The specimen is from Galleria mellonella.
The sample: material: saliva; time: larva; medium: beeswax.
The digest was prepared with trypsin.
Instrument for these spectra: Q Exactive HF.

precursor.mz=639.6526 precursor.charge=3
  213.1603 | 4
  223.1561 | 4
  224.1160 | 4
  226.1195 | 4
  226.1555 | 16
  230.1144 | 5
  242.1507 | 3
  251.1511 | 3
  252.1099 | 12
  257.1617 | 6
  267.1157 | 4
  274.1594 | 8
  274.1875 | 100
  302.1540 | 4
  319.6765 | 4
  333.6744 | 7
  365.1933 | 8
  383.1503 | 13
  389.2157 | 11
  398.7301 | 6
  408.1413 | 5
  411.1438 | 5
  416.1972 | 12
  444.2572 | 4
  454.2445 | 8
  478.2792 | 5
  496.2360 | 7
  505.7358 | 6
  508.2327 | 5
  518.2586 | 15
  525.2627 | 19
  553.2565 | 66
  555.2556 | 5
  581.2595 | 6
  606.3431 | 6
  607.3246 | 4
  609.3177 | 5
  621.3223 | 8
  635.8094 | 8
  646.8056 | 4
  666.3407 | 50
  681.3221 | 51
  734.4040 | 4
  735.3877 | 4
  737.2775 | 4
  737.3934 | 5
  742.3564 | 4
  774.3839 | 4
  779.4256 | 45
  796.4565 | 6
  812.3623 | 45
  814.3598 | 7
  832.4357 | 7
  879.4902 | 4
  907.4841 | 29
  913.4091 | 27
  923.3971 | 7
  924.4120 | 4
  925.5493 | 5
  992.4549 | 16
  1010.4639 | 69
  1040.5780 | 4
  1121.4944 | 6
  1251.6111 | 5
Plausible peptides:
1) [Carbamidomethyl]-LMNHILQPTMYEDVR, probability 60%
2) LM[Carbamidomethyl]NHILQPTMYEDVR, probability 15%
These differ only in where the modification sits.
Neutral mass: 1915.936 Da
Fragment matches (best match): {"274.1875": "y2", "389.2157": "y3", "518.2586": "y4", "681.3221": "y5", "812.3623": "y6", "913.4091": "y7", "1010.4639": "y8", "505.7358": "y8^2", "1251.6111": "y10", "302.1540": "b2", "416.1972": "b3", "553.2565": "b4", "666.3407": "b5", "333.6744": "b5^2", "779.4256": "b6", "907.4841": "b7", "454.2445": "b7^2", "257.1617": "y2-NH3", "992.4549": "y8-H2O", "1121.4944": "y9-NH3", "274.1594": "a2", "525.2627": "a4", "879.4902": "a7", "223.1561": "internal HI-CO", "224.1160": "internal NH-CO", "226.1195": "internal QP", "242.1507": "internal LQ", "251.1511": "internal HI", "252.1099": "internal NH", "365.1933": "internal NHI", "383.1503": "internal MNH", "408.1413": "internal YED", "478.2792": "internal NHIL", "496.2360": "internal MNHI", "737.2775": "internal PTMYED"}